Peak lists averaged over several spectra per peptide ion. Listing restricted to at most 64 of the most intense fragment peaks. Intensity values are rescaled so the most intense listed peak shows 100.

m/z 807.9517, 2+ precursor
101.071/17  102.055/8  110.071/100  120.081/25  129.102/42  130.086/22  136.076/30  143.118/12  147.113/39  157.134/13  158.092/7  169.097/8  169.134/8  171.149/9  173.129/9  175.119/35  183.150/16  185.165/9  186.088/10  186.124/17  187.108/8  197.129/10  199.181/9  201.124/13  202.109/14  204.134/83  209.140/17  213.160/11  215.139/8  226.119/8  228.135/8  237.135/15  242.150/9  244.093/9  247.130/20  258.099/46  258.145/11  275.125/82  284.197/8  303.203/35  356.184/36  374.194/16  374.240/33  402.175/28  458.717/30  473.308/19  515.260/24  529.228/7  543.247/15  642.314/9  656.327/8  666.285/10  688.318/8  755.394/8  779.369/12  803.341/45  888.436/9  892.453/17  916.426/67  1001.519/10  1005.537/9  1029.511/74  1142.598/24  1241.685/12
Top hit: HHVENADLLIVAVGK
Probability correct: 99%
Other contenders: nothing close
Mods: none | Share of listed intensity explained: 70% | Bonds covered: 11 of 14 | Protein match: Bifunctional protein FolD (folD, P24186) | Protein positions: 198-212
Peaks accounted for: E immonium at 102.055, H immonium at 110.071, y1-H2O at 129.102, y1-NH3 at 130.086, y1 at 147.113, internal-NA-CO at 158.092, internal-IV-CO at 185.165, internal-NA at 186.088, y2-H2O at 186.124, y2-NH3 at 187.108, y2 at 204.134, internal-HV-CO at 209.140, internal-IV at 213.160, internal-AVG at 228.135, internal-HV at 237.135, internal-EN at 244.093, a2 at 247.130, b2 at 275.125, internal-IVA at 284.197, y3 at 303.203, b3-H2O at 356.184, b3 at 374.194, y4 at 374.240, b7++ at 402.175, b8++ at 458.717, y5 at 473.308, b9++ at 515.260, b6 at 688.318, b7 at 803.341, a8 at 888.436, b8 at 916.426, a9 at 1001.519, b9 at 1029.511, b10 at 1142.598

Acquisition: Species of origin: Escherichia coli. Peptides were fragmented with HCD.